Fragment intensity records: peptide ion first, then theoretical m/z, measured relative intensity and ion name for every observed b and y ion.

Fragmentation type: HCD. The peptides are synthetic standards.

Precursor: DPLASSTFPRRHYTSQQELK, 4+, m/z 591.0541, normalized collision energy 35
-----
(147.113 64.0) y1
(213.087 35.0) b2
(260.197 37.0) y2
(326.171 19.0) b3
(389.239 2.0) y3
(397.208 7.0) b4
(567.283 4.0) y9++
(572.953 2.0) b15+++
(626.659 8.0) y15+++
(645.333 2.0) y10++
(655.669 40.0) y16+++
(679.348 100.0) y17+++
(683.355 2.0) b12++
(717.043 56.0) y18+++
(732.389 2.0) y6
(749.394 3.0) y19+++
(771.910 3.0) y12++
(833.436 4.0) y7
(983.000 6.0) y16++
(1018.519 6.0) y17++
-----

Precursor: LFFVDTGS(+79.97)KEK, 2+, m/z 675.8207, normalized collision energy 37
-----
(147.113 27.0) y1
(261.160 100.0) b2
(276.155 5.0) y2
(404.250 11.0) y3
(408.228 16.0) b3
(844.345 9.0) y7
(943.413 6.0) y8
(1090.482 9.0) y9
-----

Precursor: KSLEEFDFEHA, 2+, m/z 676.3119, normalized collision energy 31
-----
(216.134 14.0) b2
(227.114 100.0) y2
(329.218 10.0) b3
(356.156 17.0) y3
(458.261 8.0) b4
(503.225 25.0) y4
(587.304 10.0) b5
(618.252 15.0) y5
(631.788 39.0) b10++
(734.372 9.0) b6
(765.320 23.0) y6
(849.399 21.0) b7
(894.363 24.0) y7
(996.467 10.0) b8
(1023.405 28.0) y8
(1125.510 51.0) b9
(1136.490 25.0) y9
(1223.521 52.0) y10
-----

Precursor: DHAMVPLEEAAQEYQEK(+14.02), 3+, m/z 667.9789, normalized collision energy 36
-----
(161.128 8.0) y1
(253.093 13.0) b2
(290.171 10.0) y2
(324.130 29.0) b3
(326.150 15.0) b6++
(382.692 3.0) b7++
(418.230 18.0) y3
(447.213 3.0) b8++
(455.171 44.0) b4
(511.734 7.0) b9++
(554.239 100.0) b5
(581.293 31.0) y4
(651.292 11.0) b6
(710.336 29.0) y5
(764.376 21.0) b7
(838.394 30.0) y6
(893.419 23.0) b8
(909.431 30.0) y7
(980.468 17.0) y8
(1022.461 3.0) b9
(1109.511 9.0) y9
-----

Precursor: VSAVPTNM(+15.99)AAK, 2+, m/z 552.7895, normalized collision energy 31
-----
(147.113 9.0) y1
(187.108 8.0) b2
(258.145 28.0) b3
(357.213 8.0) b4
(374.687 15.0) y7++
(424.221 4.0) y8++
(550.265 1.0) y5
(651.313 4.0) y6
(748.366 100.0) y7
(847.434 8.0) y8
(918.471 7.0) y9
(1005.503 5.0) y10
-----

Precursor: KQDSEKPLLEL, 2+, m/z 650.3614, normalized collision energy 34
-----
(132.102 44.0) y1
(257.161 36.0) b2
(261.145 36.0) y2
(372.188 40.0) b3
(374.229 24.0) y3
(407.209 20.0) b7++
(459.220 12.0) b4
(463.751 32.0) b8++
(520.293 40.0) b9++
(584.365 100.0) y5
(584.814 40.0) b10++
(588.262 68.0) b5
(712.460 24.0) y6
(716.357 88.0) b6
(813.410 12.0) b7
(841.503 8.0) y7
(926.494 40.0) b8
(928.535 16.0) y8
(1043.562 44.0) y9
(1168.621 4.0) b10
(1171.620 20.0) y10
-----

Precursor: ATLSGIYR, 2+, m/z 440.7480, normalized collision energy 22
-----
(173.092 36.0) b2
(175.119 2.0) y1
(286.176 2.0) b3
(338.182 6.0) y2
(354.706 26.0) y6++
(373.208 7.0) b4
(405.229 7.0) y7++
(451.266 4.0) y3
(508.288 42.0) y4
(595.320 100.0) y5
(708.404 79.0) y6
(809.452 4.0) y7
-----

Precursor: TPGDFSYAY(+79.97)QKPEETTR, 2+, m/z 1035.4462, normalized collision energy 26
-----
(175.119 2.0) y1
(371.156 3.0) b4
(377.214 2.0) y3
(506.257 4.0) y4
(518.225 4.0) b5
(605.257 1.0) b6
(732.352 31.0) y6
(768.320 2.0) b7
(776.838 5.0) y12++
(839.357 3.0) b8
(850.372 19.0) y13++
(860.447 8.0) y7
(907.885 7.0) y14++
(936.396 100.0) y15++
(984.922 17.0) y16++
(988.506 7.0) y8
(1082.387 3.0) b9
(1231.535 7.0) y9
(1302.573 9.0) y10
(1338.540 11.0) b11
(1465.636 5.0) y11
(1552.668 6.0) y12
(1564.636 4.0) b13
-----

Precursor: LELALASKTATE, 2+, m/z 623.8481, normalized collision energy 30
-----
(148.060 11.0) y1
(243.134 100.0) b2
(249.108 17.0) y2
(356.218 39.0) b3
(410.724 3.0) y8++
(421.193 4.0) y4
(427.255 30.0) b4
(540.339 5.0) b5
(549.288 12.0) y5
(611.376 3.0) b6
(636.320 32.0) y6
(707.357 53.0) y7
(820.441 35.0) y8
(891.478 28.0) y9
(927.551 2.0) b9
(998.588 4.0) b10
(1004.562 18.0) y10
(1133.605 3.0) y11
-----

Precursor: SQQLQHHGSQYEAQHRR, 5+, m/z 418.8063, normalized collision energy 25
-----
(175.119 8.0) y1
(216.098 19.0) b2
(234.643 2.0) y3++
(298.672 4.0) y4++
(320.498 6.0) y7+++
(334.191 78.0) y5++
(335.162 4.0) b9+++
(344.156 6.0) b3
(377.848 2.0) b10+++
(398.712 100.0) y6++
(430.212 2.0) b7++
(432.202 1.0) b11+++
(456.889 11.0) y11+++
(458.723 8.0) b8++
(468.279 1.0) y3
(475.216 1.0) b12+++
(480.244 95.0) y7++
(502.239 15.0) b9++
(502.575 16.0) y12+++
(544.273 11.0) y8++
(545.261 3.0) y13+++
(566.268 34.0) b10++
(582.956 6.0) y14+++
(587.789 4.0) y9++
(616.300 15.0) y10++
(647.800 5.0) b11++
(684.829 6.0) y11++
(753.359 1.0) y12++
-----

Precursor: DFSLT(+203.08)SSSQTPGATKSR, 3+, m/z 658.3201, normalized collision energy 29
-----
(175.119 14.0) y1
(262.151 13.0) y2
(263.103 31.0) b2
(350.135 44.0) b3
(390.246 5.0) y3
(463.219 5.0) b4
(491.294 10.0) y4
(516.775 3.0) y10++
(560.291 13.0) y11++
(603.807 31.0) y12++
(619.352 5.0) y6
(716.405 100.0) y7
(755.871 5.0) y13++
(812.413 19.0) y14++
(817.453 31.0) y8
(855.929 8.0) y15++
(945.511 16.0) y9
(1032.543 28.0) y10
(1119.575 22.0) y11
(1206.607 39.0) y12
-----

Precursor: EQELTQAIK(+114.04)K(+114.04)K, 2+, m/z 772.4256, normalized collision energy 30
-----
(147.113 12.0) y1
(258.108 34.0) b2
(387.151 36.0) b3
(389.251 39.0) y2
(500.235 8.0) b4
(522.812 8.0) y7++
(579.354 10.0) y8++
(601.283 4.0) b5
(631.389 58.0) y3
(643.875 12.0) y9++
(699.373 8.0) b10++
(707.904 5.0) y10++
(729.341 4.0) b6
(744.473 42.0) y4
(800.378 8.0) b7
(815.510 69.0) y5
(913.463 3.0) b8
(943.568 42.0) y6
(1044.616 100.0) y7
(1155.600 4.0) b9
(1157.700 37.0) y8
(1286.743 35.0) y9
(1397.738 3.0) b10
-----

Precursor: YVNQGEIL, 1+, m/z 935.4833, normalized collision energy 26
-----
(245.186 3.0) y2
(263.139 18.0) b2
(377.182 23.0) b3
(431.250 2.0) y4
(505.241 42.0) b4
(559.309 24.0) y5
(562.262 25.0) b5
(673.352 45.0) y6
(691.305 100.0) b6
(804.389 71.0) b7
-----

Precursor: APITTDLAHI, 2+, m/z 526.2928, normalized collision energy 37
-----
(132.102 7.0) y1
(169.097 56.0) b2
(269.161 100.0) y2
(282.181 5.0) b3
(340.198 24.0) y3
(453.282 8.0) y4
(490.774 6.0) y9++
(568.309 10.0) y5
(669.357 16.0) y6
(770.404 60.0) y7
(883.488 24.0) y8
-----